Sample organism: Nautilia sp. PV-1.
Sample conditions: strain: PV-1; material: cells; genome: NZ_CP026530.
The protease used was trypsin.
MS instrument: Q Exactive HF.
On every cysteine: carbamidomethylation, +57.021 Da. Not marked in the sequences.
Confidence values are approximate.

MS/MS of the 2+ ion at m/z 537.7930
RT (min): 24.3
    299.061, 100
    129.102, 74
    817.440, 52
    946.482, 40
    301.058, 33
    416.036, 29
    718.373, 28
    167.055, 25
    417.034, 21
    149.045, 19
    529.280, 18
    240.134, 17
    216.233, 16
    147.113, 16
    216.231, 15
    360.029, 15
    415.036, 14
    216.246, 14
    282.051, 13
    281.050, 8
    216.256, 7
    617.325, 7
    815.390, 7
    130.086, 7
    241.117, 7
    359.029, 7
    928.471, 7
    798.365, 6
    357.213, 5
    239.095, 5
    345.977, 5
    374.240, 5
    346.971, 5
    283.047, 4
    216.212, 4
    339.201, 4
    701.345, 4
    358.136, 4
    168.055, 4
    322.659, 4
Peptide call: KEVTNENIK [confident]
Chemical formula: C45H79N13O17
Theoretical neutral mass: 1073.5717 Da
Mass error: -0.2 ppm
Backbone bonds with an ion: 7 of 8
Protein match: ATP-dependent RNA helicase DeaD (NAMH_1555, B9L6F6)
Position in protein: 202-210
Precursor neutral mass: 1073.571 Da
Order taken from the database: N5-E6
Labelled peaks:
| m/z | ion |
|---|---|
| 129.102 | y(1)-H2O |
| 130.086 | y(1)-NH3 |
| 147.113 | y(1) |
| 240.134 | b(2)-H2O |
| 241.117 | b(2)-NH3 |
| 339.201 | b(3)-H2O |
| 357.213 | b(3) |
| 358.136 | NEN internal |
| 374.240 | y(3) |
| 529.280 | p-NH3^2 |
| 617.325 | y(5) |
| 701.345 | b(6) |
| 718.373 | y(6) |
| 798.365 | b(7)-NH3 |
| 815.390 | b(7) |
| 817.440 | y(7) |
| 928.471 | b(8) |
| 946.482 | y(8) |